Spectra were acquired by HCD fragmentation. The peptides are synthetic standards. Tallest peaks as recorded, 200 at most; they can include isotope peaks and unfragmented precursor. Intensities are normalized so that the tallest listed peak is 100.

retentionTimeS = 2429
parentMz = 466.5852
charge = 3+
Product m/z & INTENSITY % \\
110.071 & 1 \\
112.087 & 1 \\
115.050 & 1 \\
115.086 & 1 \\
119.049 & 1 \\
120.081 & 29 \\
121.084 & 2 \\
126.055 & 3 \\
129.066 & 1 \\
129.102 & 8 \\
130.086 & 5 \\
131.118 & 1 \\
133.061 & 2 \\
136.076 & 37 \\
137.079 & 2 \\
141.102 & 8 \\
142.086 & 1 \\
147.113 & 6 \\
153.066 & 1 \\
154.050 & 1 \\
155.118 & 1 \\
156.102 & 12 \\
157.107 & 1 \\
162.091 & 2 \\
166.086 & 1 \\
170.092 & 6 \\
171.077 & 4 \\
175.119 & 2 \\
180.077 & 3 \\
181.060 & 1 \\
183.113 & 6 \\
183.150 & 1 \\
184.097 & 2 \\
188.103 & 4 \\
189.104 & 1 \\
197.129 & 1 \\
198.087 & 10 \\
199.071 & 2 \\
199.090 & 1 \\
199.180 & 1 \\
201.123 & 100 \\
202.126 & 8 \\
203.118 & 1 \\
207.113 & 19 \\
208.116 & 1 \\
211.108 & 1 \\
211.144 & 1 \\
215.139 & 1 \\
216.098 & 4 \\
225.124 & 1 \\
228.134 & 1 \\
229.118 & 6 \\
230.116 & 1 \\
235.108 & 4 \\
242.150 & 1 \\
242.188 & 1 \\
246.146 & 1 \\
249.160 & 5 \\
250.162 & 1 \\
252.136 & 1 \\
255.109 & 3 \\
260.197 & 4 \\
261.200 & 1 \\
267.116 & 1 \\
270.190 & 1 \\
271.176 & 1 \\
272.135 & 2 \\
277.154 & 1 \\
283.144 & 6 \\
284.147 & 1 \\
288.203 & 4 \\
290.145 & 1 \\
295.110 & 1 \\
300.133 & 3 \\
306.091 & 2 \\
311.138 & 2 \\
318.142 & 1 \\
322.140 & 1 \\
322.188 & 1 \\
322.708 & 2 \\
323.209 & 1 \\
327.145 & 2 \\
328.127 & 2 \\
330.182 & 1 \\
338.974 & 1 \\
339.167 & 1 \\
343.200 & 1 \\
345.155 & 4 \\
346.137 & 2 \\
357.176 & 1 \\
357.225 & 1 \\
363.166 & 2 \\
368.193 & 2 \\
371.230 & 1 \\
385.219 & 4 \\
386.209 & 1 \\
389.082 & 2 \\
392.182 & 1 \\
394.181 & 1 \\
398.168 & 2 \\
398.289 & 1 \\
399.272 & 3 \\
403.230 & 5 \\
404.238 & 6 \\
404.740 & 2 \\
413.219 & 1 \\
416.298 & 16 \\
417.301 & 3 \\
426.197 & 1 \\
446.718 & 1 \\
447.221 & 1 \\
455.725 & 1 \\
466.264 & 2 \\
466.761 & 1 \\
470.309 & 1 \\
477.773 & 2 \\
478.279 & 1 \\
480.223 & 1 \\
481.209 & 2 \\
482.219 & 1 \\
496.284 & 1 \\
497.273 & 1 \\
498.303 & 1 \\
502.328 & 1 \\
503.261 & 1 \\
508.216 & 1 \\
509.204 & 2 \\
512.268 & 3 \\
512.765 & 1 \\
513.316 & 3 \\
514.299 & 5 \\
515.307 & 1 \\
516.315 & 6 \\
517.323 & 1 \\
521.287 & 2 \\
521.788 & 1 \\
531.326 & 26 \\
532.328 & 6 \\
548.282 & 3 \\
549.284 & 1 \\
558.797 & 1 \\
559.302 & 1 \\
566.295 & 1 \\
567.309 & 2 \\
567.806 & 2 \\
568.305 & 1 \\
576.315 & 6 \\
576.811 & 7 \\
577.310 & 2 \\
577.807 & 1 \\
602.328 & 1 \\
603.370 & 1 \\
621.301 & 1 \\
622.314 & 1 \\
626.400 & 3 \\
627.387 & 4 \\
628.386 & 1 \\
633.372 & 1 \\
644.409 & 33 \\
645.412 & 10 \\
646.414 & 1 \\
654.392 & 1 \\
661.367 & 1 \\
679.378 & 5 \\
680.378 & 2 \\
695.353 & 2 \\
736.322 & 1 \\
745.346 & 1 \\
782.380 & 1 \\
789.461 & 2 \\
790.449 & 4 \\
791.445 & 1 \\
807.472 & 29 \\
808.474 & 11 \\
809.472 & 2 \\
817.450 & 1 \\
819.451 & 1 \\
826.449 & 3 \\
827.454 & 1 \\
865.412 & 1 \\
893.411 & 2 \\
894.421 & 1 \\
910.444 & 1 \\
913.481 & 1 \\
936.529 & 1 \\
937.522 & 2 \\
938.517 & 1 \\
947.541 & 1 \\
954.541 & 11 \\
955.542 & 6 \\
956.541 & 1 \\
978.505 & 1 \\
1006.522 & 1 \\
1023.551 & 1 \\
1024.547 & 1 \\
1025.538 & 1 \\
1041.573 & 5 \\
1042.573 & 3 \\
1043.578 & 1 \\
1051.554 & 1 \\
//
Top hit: DIQSFYIDRLK (0.99)
Molecular formula: C64H100N16O19; Monoisotopic mass: 1396.7351 Da; Error: -0.9 ppm; Precursor neutral mass: 1396.734 Da; Residues the ladder does not order: D1-I2
Assigned peaks: R-NH3 immonium at 112.09 | F immonium at 120.08 | F immonium 13C at 121.08 | y1-H2O at 129.10 | y1-NH3 at 130.09 | Y immonium at 136.08 | Y immonium 13C at 137.08 | y1 at 147.11 | QS-CO internal at 188.10 | QS-CO internal 13C at 189.10 | QS-H2O internal at 198.09 | QS-H2O internal 13C at 199.09 | a2 at 201.12 | a2 13C at 202.13 | SF-CO internal at 207.11 | SF-CO internal 13C at 208.12 | b2-H2O at 211.11 | QS internal at 216.10 | b2 at 229.12 | SF internal at 235.11 | IQ internal at 242.15 | y2-H2O at 242.19 | YI-CO internal at 249.16 | YI-CO internal 13C at 250.16 | y2 at 260.20 | y2 13C at 261.20 | DR internal at 272.14 | YI internal at 277.15 | FY-CO internal at 283.14 | FY-CO internal 13C at 284.15 | FY internal at 311.14 | y5 2+ at 322.71 | y5 2+ 13C at 323.21 | b3-H2O at 339.17 | QSF-H2O internal at 345.16 | b3 at 357.18 | QSF internal at 363.17 | IDR internal at 385.22 | YID internal at 392.18 | SFY internal at 398.17 | y3-H2O at 398.29 | y3-NH3 at 399.27 | y6 2+ at 404.24 | y6 2+ 13C at 404.74 | y3 at 416.30 | y3 13C at 417.30 | b4-H2O at 426.20 | y7 2+ at 477.77 | y7 2+ 13C at 478.28 | IDRL internal at 498.30 | y4-H2O at 513.32 | y4-NH3 at 514.30 | y4-NH3 13C at 515.31 | y8 2+ at 521.29 | y8 2+ 13C at 521.79 | y4 at 531.33 | y4 13C at 532.33 | YIDR internal at 548.28 | YIDR internal 13C at 549.28 | y9-H2O 2+ at 576.32 | y9-NH3 2+ at 576.81 | y9-NH3 2+ 13C at 577.31 | y9-NH3 2+ 13C2 at 577.81 | y5-H2O at 626.40 | y5-NH3 at 627.39 | y5-NH3 13C at 628.39 | y5 at 644.41 | y5 13C at 645.41 | y5 13C2 at 646.41 | y6-H2O at 789.46 | y6-NH3 at 790.45 | y6 at 807.47 | y6 13C at 808.47 | y6 13C2 at 809.47 | y7-H2O at 936.53 | y7-NH3 at 937.52 | y7-NH3 13C at 938.52 | y7 at 954.54 | y7 13C at 955.54 | y7 13C2 at 956.54 | y8-NH3 at 1024.55 | y8 at 1041.57 | y8 13C at 1042.57 | y8 13C2 at 1043.58